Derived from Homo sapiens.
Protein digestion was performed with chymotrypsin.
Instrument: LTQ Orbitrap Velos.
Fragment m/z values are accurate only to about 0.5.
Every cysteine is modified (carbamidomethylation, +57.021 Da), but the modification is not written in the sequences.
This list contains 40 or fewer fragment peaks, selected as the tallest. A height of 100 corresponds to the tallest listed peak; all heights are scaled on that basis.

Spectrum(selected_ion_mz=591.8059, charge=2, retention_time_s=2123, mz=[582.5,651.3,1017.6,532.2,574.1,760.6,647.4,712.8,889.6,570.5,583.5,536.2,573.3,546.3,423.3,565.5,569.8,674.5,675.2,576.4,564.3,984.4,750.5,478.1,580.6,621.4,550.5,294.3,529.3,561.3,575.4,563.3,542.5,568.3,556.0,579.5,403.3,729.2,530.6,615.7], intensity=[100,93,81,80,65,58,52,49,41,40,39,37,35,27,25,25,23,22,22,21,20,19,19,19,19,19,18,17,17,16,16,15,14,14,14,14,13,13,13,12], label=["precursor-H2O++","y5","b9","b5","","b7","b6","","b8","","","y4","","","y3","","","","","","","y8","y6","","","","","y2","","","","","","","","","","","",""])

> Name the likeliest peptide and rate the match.
VVSFVDLEQF
Conf.: almost certain